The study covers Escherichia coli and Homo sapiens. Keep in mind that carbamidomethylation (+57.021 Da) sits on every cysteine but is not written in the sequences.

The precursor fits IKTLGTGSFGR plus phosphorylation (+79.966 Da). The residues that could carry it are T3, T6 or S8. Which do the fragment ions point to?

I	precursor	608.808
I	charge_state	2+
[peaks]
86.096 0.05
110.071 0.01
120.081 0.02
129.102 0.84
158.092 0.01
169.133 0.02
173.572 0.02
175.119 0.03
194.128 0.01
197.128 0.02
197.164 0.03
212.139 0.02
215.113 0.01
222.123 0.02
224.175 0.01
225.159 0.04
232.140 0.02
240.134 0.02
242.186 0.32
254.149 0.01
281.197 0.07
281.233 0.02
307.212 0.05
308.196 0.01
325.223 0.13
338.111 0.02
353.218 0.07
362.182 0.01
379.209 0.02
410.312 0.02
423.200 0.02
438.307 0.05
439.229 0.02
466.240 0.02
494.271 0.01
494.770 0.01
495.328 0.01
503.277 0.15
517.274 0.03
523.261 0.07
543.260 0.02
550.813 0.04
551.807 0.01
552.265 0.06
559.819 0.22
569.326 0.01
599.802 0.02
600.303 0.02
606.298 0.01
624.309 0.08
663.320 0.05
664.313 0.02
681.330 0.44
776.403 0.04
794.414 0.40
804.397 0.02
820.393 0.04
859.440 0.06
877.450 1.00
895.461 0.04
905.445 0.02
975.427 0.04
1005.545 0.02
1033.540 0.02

Result: site T3, IKT(+79.97)LGTGSFGR. On the basis of y6 at 624.309, y7 at 681.330 and y8 at 794.414, the site that fits is T3, not T6. A fit to y6 at 624.309, y7 at 681.330 and y8 at 794.414 is obtained with T3 and not with S8.

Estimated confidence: high
Fragment assignments:
ion	m/z
y1	175.12
y2	232.14
y3	379.21
y4	466.24
y5	523.26
y6	624.31
y7	681.33
y8	794.41
y9	975.43
y10++	552.27
b2	242.19
b3	423.20
y1-NH3	158.09
y2-NH3	215.11
y3-NH3	362.18
y6-H2O	606.30
y7-H2O	663.32
y8-H2O	776.40
y9-H3PO4	877.45
y9-H3PO4++	439.23
y10-H3PO4	1005.55
y10-H3PO4++	503.28
y10-H2O++	543.26
b2-H2O	224.18
b2-NH3	225.16
b3-H3PO4	325.22
b4-H3PO4	438.31
b5-H3PO4	495.33
b8-H2O	820.39
p-H3PO4++	559.82
p-H2O++	599.80
Imm-L/I	86.10
Imm-F	120.08
p-H2O++ isotope	600.30
y7-H2O isotope	664.31